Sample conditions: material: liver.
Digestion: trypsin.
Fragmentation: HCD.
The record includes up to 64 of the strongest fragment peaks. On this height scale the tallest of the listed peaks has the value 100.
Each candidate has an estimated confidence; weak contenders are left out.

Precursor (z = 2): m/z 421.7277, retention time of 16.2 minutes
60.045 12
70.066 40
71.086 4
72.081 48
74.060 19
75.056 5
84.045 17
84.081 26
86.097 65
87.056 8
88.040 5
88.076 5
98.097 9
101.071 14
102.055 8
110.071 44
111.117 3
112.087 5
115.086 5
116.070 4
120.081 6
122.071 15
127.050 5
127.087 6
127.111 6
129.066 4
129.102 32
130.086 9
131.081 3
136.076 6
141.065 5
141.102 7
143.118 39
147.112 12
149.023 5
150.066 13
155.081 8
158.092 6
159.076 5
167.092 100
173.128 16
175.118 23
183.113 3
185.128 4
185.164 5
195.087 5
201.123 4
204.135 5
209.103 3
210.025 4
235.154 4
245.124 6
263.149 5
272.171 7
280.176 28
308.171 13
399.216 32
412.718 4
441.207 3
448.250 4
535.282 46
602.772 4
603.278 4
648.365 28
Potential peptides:
#1 H(cam)LSSVSR, 50%
#2 (cam)-HLSSVSR, 35%
Too few site-determining ions to place the modification firmly.
Measured neutral mass: 841.441 Da
Fragment annotation for the first candidate:
60.045 12 imm(S)
70.066 40 n/a
71.086 4 n/a
72.081 48 imm(V)
74.060 19 n/a
75.056 5 n/a
84.045 17 n/a
84.081 26 n/a
86.097 65 imm(L/I)
87.056 8 n/a
88.040 5 n/a
88.076 5 n/a
98.097 9 n/a
101.071 14 n/a
102.055 8 n/a
110.071 44 imm(H)
111.117 3 n/a
112.087 5 imm(R-NH3)
115.086 5 n/a
116.070 4 n/a
120.081 6 n/a
122.071 15 n/a
127.050 5 n/a
127.087 6 n/a
127.111 6 n/a
129.066 4 n/a
129.102 32 n/a
130.086 9 n/a
131.081 3 n/a
136.076 6 n/a
141.065 5 n/a
141.102 7 n/a
143.118 39 n/a
147.112 12 n/a
149.023 5 n/a
150.066 13 n/a
155.081 8 n/a
158.092 6 y1-NH3
159.076 5 n/a
167.092 100 a1
173.128 16 int(LS-CO)
175.118 23 y1
183.113 3 int(LS-H2O)
185.128 4 n/a
185.164 5 n/a
195.087 5 n/a
201.123 4 int(LS)
204.135 5 n/a
209.103 3 n/a
210.025 4 n/a
235.154 4 n/a
245.124 6 y2-NH3
263.149 5 n/a
272.171 7 n/a
280.176 28 a2
308.171 13 b2
399.216 32 n/a
412.718 4 parent-H2O++
441.207 3 n/a
448.250 4 y4
535.282 46 y5
602.772 4 n/a
603.278 4 n/a
648.365 28 y6